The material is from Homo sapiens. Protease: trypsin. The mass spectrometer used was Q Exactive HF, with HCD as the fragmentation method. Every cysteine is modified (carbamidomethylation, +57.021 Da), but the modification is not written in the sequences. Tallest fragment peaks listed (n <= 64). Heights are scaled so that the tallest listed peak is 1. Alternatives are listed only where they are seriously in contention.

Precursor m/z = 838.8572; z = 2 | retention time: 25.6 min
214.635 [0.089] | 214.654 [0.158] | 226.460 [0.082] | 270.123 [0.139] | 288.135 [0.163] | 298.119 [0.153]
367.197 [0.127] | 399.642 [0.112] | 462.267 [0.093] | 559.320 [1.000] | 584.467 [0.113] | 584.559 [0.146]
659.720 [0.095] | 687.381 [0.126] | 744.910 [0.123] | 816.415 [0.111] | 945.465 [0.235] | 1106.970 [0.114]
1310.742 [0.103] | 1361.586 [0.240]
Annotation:
462.267	y3 +SK[+72.0211]R
559.320	y4 +P
687.381	y5 +Q
816.415	y6 +E
945.465	y7 +E
1361.586	y11
298.119	b2-H2O
288.135	a2
Likeliest peptide: EWGDDEEEQPSK[+72.0211]R
Confidence: strong
PTMs: lactylation on K12 | Chemical formula: C69H101N19O30 | Error: +2.2 ppm | Intensity explained: 60% | Bonds covered: 6 of 12 | Neutral mass: 1675.700 Da | Stretches of unproven order: E1-W2, G3-E6, S11-R13